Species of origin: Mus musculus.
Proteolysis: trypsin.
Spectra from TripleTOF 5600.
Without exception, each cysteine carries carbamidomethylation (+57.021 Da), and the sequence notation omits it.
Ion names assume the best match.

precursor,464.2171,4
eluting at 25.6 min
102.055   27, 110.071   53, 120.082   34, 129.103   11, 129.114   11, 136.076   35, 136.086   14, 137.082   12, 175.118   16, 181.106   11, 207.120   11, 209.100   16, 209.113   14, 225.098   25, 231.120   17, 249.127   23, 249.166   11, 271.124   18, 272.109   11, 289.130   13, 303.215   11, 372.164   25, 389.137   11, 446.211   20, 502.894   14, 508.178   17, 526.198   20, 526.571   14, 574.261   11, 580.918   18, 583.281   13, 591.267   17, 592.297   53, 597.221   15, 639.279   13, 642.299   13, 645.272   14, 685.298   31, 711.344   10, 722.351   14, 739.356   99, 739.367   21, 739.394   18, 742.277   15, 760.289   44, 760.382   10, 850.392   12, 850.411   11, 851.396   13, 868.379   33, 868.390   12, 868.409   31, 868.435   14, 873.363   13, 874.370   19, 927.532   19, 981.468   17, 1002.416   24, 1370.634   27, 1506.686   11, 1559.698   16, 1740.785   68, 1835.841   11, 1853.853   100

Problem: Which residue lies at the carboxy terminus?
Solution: R, that is, arginine.

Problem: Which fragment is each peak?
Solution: {"102.055": "imm(E)", "110.071": "imm(H)", "120.082": "imm(F)", "129.114": "imm(R)", "136.076": "imm(Y)", "175.118": "y1", "303.215": "y2", "372.164": "internal YAH", "446.211": "y3-NH3", "502.894": "y12^3+", "526.571": "y13^3+", "580.918": "y14^3+", "592.297": "y4", "685.298": "y11^2+", "739.356": "y5", "850.392": "y6-H2O", "851.396": "y6-H2O 13C", "868.390": "y6", "873.363": "b8", "981.468": "y7", "1506.686": "y12", "1559.698": "y13-H2O", "1740.785": "y14", "1853.853": "precursor"}

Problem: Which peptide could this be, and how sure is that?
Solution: IYAHSGEDIEFECKR
Probability correct: 99%

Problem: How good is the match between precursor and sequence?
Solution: Taking 464.2176 as the calculated m/z, the error equals -1.1 ppm.

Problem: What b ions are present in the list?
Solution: b8.

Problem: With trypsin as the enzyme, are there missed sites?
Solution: n = 1; after K14.

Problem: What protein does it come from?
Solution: BC026782 protein (Cfhr2, Q8R0I8), residues 469 to 483.